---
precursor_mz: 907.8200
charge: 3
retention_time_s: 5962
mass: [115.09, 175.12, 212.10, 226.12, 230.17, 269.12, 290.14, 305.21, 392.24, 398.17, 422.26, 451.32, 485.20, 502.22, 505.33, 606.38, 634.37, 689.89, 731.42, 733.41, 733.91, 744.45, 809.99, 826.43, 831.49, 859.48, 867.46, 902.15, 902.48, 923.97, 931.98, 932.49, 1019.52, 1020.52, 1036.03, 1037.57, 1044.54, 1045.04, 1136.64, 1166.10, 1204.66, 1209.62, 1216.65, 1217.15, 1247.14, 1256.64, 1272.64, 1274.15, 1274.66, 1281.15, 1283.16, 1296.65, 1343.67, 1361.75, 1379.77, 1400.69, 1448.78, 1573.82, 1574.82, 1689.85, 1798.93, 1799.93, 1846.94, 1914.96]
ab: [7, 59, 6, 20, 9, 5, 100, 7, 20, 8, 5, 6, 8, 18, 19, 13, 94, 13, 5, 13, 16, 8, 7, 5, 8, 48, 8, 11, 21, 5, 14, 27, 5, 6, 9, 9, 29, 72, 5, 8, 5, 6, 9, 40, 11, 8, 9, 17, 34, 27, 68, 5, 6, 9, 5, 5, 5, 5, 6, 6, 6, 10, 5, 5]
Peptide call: [+304.2071]-SLEPQPNGESPQVAVIIRPDDR
Est. probability: 0.99
Could also be: none
PTMs: a TMTpro tag on the N-terminus
Formula: C111[13C]7H194N32[15N]2O39
Monoisotopic mass: 2720.4418 Da
Error: -1.3 ppm
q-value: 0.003
Observed mass: 2720.438 Da
Peptide ends: one end was not made by the enzyme
Ions assigned: [(175.12, "y1"), (212.10, "internal PN"), (226.12, "internal PQ"), (269.12, "internal PNG"), (290.14, "y2"), (305.21, "intact tag"), (392.24, "b1"), (398.17, "internal PNGE"), (485.20, "y4-17"), (502.22, "y4"), (505.33, "b2"), (606.38, "a3"), (634.37, "b3"), (689.89, "y12^2"), (731.42, "b4"), (733.41, "y13^2"), (733.91, "y13^2 iso1"), (826.43, "y15^2"), (831.49, "a5"), (859.48, "b5"), (867.46, "y7-17"), (902.15, "precursor-17^3"), (902.48, "precursor-17^3 iso1"), (931.98, "y17^2"), (932.49, "y17^2 iso1"), (1036.03, "y19-17^2"), (1037.57, "y9-17"), (1044.54, "y19^2"), (1136.64, "y10-17"), (1216.65, "b20^2"), (1256.64, "b9"), (1343.67, "b10"), (1361.75, "y12-17"), (1448.78, "y13-17")]

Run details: Sample details: fraction: 1. Cleaved with trypsin. MS2 fragmentation method: HCD.